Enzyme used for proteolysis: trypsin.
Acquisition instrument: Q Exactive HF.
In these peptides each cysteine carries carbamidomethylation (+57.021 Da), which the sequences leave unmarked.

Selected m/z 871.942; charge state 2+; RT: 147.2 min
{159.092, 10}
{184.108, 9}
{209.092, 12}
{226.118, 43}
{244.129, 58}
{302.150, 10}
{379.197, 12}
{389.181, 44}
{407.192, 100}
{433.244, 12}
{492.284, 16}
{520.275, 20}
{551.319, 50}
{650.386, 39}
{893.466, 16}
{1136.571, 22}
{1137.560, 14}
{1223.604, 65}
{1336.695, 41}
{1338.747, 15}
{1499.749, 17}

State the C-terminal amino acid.
It is lysine (K).

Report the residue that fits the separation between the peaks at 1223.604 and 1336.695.
They sit 113.091 apart, and that matches leucine or isoleucine (L/I) (residue mass 113.084).

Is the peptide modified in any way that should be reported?
No, nothing to report.

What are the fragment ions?
159.092 Imm-W | 226.118 b_2-H2O | 244.129 b_2 | 379.197 a_3 | 389.181 b_3-H2O | 407.192 b_3 | 492.284 a_4 | 520.275 b_4 | 551.319 y_5 | 650.386 y_6 | 893.466 y_8 | 1136.571 y_10 | 1223.604 y_11 | 1336.695 y_12 | 1499.749 y_13

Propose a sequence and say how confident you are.
- DKYISGWQDVGTFVK (99%)

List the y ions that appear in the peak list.
y5, y6, y8, y10, y11, y12 and y13.

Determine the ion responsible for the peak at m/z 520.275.
The peak at m/z 520.275 is the ion b_4, which here means the first 4 residues (DKYI), charge 1+.

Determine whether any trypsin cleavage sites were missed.
The missed-cleavage count is 1, with no cut after K2.

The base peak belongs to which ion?
At m/z 407.192: b_3, corresponding to the first 3 residues (DKY), charge 1+.